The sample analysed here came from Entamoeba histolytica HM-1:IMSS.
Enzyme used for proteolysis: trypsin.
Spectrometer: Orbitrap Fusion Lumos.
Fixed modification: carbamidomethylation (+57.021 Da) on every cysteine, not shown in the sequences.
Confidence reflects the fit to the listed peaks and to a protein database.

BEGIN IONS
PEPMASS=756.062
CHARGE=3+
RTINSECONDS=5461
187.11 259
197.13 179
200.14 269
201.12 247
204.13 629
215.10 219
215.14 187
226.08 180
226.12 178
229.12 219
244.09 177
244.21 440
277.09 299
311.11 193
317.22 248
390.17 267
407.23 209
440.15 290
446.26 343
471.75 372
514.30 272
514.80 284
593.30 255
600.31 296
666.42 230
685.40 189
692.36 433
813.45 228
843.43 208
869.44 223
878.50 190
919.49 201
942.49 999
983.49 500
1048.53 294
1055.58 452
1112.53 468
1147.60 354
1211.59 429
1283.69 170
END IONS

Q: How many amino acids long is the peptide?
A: It has 19 residues.

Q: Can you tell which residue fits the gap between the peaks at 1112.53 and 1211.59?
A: Between the peaks lies a gap of 99.06, matching valine (V), for which the residue mass is 99.07.

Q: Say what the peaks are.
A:
y2	204.13
y3	317.22
y4	446.26
y5	593.30
y7	869.44
y8	983.49
y9	1112.53
y10	1211.59
b2	215.10
b6	666.42
b7	813.45
b7++	407.23
b8	942.49
b8++	471.75
b9	1055.58
b11	1283.69
y6-CH4SO	692.36
y8-CH4SO	919.49
y9-CH4SO	1048.53
y10-CH4SO	1147.60
b8-CH4SO	878.50
a2	187.11
internal VE-CO	201.12
internal EN-H2O	226.08
internal VE	229.12
internal EN	244.09
internal M[Oxidation]E	277.09
internal YM[Oxidation]	311.11
internal LM[Oxidation]E	390.17
internal YM[Oxidation]E	440.15
internal PLLM[Oxidation]E	600.31

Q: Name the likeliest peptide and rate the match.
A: VDKPLLM[Oxidation]EIVENIYM[Oxidation]EIGK
Confidence: secure, 99%
Other possibilities: none

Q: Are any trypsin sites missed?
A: None present.

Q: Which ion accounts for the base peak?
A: That's b8 at m/z 942.49, in other words the first 8 residues (VDKPLLME), charge 1+.

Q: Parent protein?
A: Uncharacterized protein (EHI_035430, C4LXX4), residues 1370 to 1388.

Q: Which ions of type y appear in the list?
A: y2, y3, y4, y5, y7, y8, y9 and y10.